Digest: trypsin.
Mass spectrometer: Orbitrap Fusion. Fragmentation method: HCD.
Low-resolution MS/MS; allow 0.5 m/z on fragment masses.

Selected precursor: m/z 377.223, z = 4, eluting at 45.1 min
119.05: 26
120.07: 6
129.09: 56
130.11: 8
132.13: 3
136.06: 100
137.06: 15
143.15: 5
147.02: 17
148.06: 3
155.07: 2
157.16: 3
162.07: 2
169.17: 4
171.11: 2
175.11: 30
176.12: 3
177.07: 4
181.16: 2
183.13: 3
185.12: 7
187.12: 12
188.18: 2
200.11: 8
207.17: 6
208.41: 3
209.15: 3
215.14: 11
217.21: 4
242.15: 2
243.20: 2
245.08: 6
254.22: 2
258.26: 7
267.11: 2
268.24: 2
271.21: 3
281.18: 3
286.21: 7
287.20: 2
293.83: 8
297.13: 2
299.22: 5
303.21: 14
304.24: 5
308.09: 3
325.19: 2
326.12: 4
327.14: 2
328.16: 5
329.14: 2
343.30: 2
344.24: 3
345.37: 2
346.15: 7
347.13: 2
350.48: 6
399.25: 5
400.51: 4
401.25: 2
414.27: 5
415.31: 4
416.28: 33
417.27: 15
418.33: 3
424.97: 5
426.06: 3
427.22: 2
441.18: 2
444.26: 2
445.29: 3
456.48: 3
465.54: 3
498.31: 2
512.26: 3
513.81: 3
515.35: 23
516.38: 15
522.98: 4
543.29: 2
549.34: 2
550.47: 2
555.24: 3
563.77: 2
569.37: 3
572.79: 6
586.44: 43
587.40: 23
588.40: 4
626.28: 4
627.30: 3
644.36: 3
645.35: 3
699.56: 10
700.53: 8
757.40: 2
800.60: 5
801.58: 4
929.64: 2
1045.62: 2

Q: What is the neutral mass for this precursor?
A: Neutral mass: 1504.863 Da; formula: (m/z − 1.00728) × 4.

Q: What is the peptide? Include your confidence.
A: YAKVDETLAVIKR
Assignment confidence: 0.99

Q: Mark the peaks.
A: 136.06 = imm Y | 586.44 = y_5 | 416.28 = y_3 | 175.11 = y_1 | 515.35 = y_4 | 303.21 = y_2 | 699.56 = y_6 | 286.21 = y_2-NH3 | 346.15 = b_3-NH3 | 800.60 = y_7 | 399.25 = y_3-NH3 | 569.37 = y_5-NH3 | 445.29 = b_4-NH3 | 498.31 = y_4-NH3 | 929.64 = y_8

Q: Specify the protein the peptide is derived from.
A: Biopolymer transporter ExbD (HKX05_04170, A0A147IT06, Sphingomonas sanguinis), residues 111 to 123; the same sequence is also encoded elsewhere (other genes: 2).

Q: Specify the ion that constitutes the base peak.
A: The ion at m/z 136.06 is imm Y, corresponding to the immonium ion of tyrosine.

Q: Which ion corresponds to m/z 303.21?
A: m/z 303.21 is y_2: the last 2 residues (KR), charge 1+.